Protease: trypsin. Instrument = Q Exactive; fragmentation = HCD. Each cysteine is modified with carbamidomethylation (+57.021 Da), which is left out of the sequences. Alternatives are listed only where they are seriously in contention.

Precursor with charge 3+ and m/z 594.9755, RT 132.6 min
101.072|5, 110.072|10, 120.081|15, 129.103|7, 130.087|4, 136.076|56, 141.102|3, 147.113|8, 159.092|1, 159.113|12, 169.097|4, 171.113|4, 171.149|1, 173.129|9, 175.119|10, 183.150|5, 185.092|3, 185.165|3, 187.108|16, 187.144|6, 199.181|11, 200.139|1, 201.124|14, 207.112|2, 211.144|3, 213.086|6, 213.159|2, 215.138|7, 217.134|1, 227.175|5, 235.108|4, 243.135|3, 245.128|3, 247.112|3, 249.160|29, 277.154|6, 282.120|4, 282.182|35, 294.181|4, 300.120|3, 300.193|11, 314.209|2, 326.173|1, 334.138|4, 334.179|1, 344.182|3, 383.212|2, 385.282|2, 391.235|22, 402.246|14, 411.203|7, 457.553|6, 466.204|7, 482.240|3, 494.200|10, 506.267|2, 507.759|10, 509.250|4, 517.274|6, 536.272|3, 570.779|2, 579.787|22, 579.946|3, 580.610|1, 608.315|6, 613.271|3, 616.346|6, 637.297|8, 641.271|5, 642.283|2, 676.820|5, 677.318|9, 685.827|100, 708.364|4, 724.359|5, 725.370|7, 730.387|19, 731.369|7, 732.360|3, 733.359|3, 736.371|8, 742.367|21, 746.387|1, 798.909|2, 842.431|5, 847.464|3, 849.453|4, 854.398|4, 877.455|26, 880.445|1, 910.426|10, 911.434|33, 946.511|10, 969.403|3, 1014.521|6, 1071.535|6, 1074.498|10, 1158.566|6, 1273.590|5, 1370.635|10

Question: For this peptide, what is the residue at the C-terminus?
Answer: That is arginine (R).

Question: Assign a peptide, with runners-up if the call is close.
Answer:
1. VSILPDSGHFNVDNIR	almost certain, 99%

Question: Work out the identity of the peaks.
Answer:
  175.119 y1
  402.246 y3
  517.274 y4
  616.346 y5
  730.387 y6
  877.455 y7
  1014.521 y8
  507.759 y8++
  1071.535 y9
  536.272 y9++
  1158.566 y10
  579.787 y10++
  1273.590 y11
  637.297 y11++
  1370.635 y12
  685.827 y12++
  742.367 y13++
  798.909 y14++
  842.431 y15++
  187.108 b2
  300.193 b3
  570.779 y10-H2O++
  676.820 y12-H2O++
  677.318 y12-NH3++
  733.359 y13-H2O++
  169.097 b2-H2O
  282.182 b3-H2O
  159.113 a2
  173.129 internal SI-CO
  183.150 internal LP-CO
  185.092 internal PD-CO
  199.181 internal IL-CO
  201.124 internal SI
  211.144 internal LP
  213.086 internal PD
  227.175 internal IL
  282.120 internal SGH
  300.120 internal PDS
  314.209 internal SIL
  326.173 internal LPD
  494.200 internal PDSGH
  641.271 internal PDSGHF
  110.072 imm. H
  120.081 imm. F

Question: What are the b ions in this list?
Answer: b2 and b3.

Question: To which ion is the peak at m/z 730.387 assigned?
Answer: The peak at m/z 730.387 is the ion y6, which here means the last 6 residues (NVDNIR), charge 1+.

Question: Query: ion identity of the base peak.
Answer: mz=685.827; ion=y12++; description=the last 12 residues (PDSGHFNVDNIR), charge 2+